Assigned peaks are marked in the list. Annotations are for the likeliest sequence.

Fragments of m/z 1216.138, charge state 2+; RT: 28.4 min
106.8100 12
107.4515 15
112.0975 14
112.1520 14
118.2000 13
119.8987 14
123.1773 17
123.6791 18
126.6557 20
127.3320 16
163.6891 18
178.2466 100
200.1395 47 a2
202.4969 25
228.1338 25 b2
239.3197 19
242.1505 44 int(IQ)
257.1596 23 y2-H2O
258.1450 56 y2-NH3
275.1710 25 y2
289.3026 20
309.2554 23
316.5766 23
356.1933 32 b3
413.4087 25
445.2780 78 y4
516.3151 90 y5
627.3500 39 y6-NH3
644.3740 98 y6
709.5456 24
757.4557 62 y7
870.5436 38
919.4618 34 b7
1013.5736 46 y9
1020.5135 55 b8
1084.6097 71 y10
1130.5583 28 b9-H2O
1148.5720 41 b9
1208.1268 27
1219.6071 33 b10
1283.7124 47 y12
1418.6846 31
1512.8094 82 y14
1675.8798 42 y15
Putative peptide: NIQTNK(cam)YTQAQAQQIQAGIQK
Confidence: more likely than not, 70%

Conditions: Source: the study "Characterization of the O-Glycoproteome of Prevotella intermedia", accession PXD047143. The analysed material came from Prevotella intermedia ATCC 25611 = DSM 20706. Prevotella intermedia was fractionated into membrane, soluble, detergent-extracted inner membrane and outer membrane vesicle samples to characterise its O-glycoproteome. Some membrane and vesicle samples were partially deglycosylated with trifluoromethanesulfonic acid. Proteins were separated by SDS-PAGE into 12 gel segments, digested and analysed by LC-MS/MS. Sample details: strain: ATCC 25611. Protease: trypsin. The instrument in this experiment was Orbitrap Fusion Lumos.